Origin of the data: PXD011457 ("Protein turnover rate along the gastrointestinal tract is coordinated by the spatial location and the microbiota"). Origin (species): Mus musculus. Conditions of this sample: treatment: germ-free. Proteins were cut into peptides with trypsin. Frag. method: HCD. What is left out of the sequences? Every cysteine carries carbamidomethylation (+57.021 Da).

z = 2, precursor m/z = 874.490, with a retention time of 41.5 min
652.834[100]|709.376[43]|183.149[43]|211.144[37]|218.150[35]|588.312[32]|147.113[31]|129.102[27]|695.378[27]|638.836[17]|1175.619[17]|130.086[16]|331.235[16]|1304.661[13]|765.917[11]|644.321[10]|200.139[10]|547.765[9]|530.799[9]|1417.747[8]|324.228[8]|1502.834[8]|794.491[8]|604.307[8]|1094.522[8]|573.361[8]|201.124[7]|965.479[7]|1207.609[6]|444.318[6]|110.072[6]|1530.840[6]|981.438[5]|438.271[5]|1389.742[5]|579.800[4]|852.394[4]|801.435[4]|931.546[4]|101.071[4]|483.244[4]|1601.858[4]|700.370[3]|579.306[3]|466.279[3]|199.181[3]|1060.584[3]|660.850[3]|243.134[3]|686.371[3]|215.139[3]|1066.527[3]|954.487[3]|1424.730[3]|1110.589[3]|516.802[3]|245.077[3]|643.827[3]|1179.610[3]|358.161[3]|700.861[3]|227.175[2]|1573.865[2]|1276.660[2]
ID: PLLNSIRHEDELLAK
Est. probability: 99%
Matched intensity: 84%; Cleavages seen: 12 of 14; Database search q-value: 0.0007; Protein match: Myosin-9 (Myh9, Q8VDD5); Position in protein: 836-850; Protein's organism: Mus musculus
Fragment ions: b11²⁺ (652.834), b12²⁺ (709.376), a2 (183.149), b2 (211.144), y2 (218.150), b10²⁺ (588.312), y1 (147.113), y1-H2O (129.102), b10 (1175.619), y1-NH3 (130.086), y3 (331.235), b11 (1304.661), b13²⁺ (765.917), b11-NH3²⁺ (644.321), y2-H2O (200.139), b9²⁺ (530.799), b12 (1417.747), b3 (324.228), a13 (1502.834), b7 (794.491), y5 (573.361), y2-NH3 (201.124), y4 (444.318), imm(H) (110.072), b13 (1530.840), b4 (438.271), a12 (1389.742), b10-NH3²⁺ (579.800), b14²⁺ (801.435), b8 (931.546), b14 (1601.858), b12-H2O²⁺ (700.370), b10-H2O²⁺ (579.306), b8²⁺ (466.279), int LL-CO (199.181), b9 (1060.584), int EL (243.134), int EL-CO (215.139), y8 (954.487), y9 (1110.589), int ED (245.077), b11-H2O²⁺ (643.827), int DEL (358.161), b12-NH3²⁺ (700.861), int LL (227.175), a14 (1573.865), a11 (1276.660)